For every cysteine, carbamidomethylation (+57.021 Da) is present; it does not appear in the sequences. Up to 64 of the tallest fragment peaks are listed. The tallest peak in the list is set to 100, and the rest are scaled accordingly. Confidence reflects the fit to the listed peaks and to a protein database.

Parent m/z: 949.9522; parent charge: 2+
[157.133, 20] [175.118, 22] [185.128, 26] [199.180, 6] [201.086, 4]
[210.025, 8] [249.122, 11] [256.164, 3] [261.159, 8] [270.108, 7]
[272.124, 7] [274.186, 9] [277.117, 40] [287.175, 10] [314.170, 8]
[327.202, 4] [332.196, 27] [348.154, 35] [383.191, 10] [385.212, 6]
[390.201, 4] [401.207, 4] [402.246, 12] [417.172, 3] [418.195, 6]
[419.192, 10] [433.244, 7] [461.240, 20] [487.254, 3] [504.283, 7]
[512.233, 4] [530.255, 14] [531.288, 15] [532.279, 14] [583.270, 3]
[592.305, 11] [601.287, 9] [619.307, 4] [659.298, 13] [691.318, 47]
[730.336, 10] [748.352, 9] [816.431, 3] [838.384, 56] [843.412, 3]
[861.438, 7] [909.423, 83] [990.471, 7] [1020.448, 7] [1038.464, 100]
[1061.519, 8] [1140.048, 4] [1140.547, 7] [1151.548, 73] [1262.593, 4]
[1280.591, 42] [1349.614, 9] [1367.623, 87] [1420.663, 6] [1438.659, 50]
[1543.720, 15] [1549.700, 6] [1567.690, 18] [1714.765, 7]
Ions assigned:
- a2, 157.133
- y1, 175.118
- b2, 185.128
- EA internal, 201.086
- FE-CO internal, 249.122
- LF internal, 261.159
- y2, 274.186
- FE internal, 277.117
- LEA internal, 314.170
- b3, 332.196
- FEA internal, 348.154
- LFE internal, 390.201
- y3, 402.246
- a4, 433.244
- b4, 461.240
- a5, 504.283
- y4, 531.288
- b5, 532.279
- b6, 619.307
- y5, 691.318
- b7-H2O, 730.336
- b7, 748.352
- y6, 838.384
- b8, 861.438
- y7, 909.423
- b9, 990.471
- y8-H2O, 1020.448
- y8, 1038.464
- b10, 1061.519
- y9, 1151.548
- y10-H2O, 1262.593
- y10, 1280.591
- y11-H2O, 1349.614
- y11, 1367.623
- y12-H2O, 1420.663
- y12, 1438.659
- y13-H2O, 1549.700
- y13, 1567.690
- y14, 1714.765
Top candidate: ALFEASELEAFCEQVR, probability 99%
Theoretical neutral mass: 1897.8880 Da | Explained intensity: 84% | Backbone bonds with an ion: 14 of 15 | Protein: PvdL (pvdL, Q9I157) | Residues: 1691-1706 | Measured neutral mass: 1897.890 Da | Residues the ladder does not order: A1-L2

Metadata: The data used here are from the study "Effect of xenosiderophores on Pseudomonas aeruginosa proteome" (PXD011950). Biological source: Pseudomonas aeruginosa PAO1. The sample: strain: PAO1; material: cell lysate; medium: iron-starvation medium. The proteins had been digested by trypsin. The instrument used was Q Exactive.